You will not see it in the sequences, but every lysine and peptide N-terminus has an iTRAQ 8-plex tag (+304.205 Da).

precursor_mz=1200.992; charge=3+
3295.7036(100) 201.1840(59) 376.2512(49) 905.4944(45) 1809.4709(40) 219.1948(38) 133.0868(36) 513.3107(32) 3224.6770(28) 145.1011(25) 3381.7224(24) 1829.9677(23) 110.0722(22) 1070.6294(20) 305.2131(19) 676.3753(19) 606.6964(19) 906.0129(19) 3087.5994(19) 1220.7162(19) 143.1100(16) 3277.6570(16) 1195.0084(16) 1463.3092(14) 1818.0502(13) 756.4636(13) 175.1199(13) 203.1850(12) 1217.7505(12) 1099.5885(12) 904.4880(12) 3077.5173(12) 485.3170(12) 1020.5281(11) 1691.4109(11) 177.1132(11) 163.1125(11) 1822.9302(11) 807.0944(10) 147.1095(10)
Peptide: AHYGGFTVQNEANKYQISVNKYR via the M+1 peak [50%]
Annotation:
3295.7036(100) [?] 201.1840(59) [?] 376.2512(49) [b1] 905.4944(45) [?] 1809.4709(40) [?] 219.1948(38) [?] 133.0868(36) [?] 513.3107(32) [b2] 3224.6770(28) [?] 145.1011(25) [?] 3381.7224(24) [?] 1829.9677(23) [?] 110.0722(22) [H immonium] 1070.6294(20) [y6] 305.2131(19) [cleaved tag] 676.3753(19) [b3] 606.6964(19) [?] 906.0129(19) [?] 3087.5994(19) [?] 1220.7162(19) [?] 143.1100(16) [?] 3277.6570(16) [?] 1195.0084(16) [?] 1463.3092(14) [?] 1818.0502(13) [?] 756.4636(13) [?] 175.1199(13) [y1] 203.1850(12) [?] 1217.7505(12) [?] 1099.5885(12) [?] 904.4880(12) [?] 3077.5173(12) [?] 485.3170(12) [a2] 1020.5281(11) [b7-H2O] 1691.4109(11) [?] 177.1132(11) [?] 163.1125(11) [?] 1822.9302(11) [?] 807.0944(10) [?] 147.1095(10) [?]

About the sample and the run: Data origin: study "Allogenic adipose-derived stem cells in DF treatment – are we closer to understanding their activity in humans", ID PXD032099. Sample organism: Homo sapiens. Sample conditions: material: wound scraping; clinical group: neuropathic diabetic foot ulcer. The proteins had been digested by trypsin. Mass spectrometer used: Q Exactive. Fragments with a clear isotope pattern were recalculated as singly charged ions.